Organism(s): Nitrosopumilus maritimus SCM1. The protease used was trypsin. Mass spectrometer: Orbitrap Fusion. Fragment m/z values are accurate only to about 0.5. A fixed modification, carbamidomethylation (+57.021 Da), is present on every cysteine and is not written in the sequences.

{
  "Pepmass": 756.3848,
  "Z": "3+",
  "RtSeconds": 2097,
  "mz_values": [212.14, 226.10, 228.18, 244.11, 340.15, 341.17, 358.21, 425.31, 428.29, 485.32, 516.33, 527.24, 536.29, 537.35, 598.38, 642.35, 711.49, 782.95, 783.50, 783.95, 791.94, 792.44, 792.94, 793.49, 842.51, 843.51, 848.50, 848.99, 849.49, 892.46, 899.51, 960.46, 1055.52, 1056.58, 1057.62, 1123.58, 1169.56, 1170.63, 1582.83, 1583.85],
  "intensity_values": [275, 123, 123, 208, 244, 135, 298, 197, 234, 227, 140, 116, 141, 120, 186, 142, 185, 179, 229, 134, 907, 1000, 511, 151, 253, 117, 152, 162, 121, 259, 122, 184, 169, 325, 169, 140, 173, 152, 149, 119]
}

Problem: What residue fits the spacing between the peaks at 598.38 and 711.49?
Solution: The difference is 113.11, which corresponds to leucine or isoleucine (L/I), residue mass 113.08.

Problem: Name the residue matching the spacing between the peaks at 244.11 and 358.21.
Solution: The gap comes to 114.10. The residue that fits is asparagine (N), residue mass 114.04.

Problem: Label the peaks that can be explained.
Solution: 428.29 [y4]; 485.32 [y5]; 598.38 [y6]; 711.49 [y7]; 842.51 [y8]; 1056.58 [y10]; 1582.83 [y15]; 791.94 [y15^2+]; 848.50 [y16^2+]; 244.11 [b2]; 358.21 [b3]; 782.95 [y15-18^2+]; 226.10 [b2-18]; 340.15 [b3-18]; 843.51 [y8 13C]; 1057.62 [y10 13C]; 1583.85 [y15 13C]

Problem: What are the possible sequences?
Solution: ENNITLPNTDVDVMIIGHGSK [99%]

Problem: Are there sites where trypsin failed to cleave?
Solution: No site was missed.

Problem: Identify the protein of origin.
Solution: Cobalamin (Vitamin B12) biosynthesis CbiX protein (Nmar_0081, A9A120), residues 121 to 141.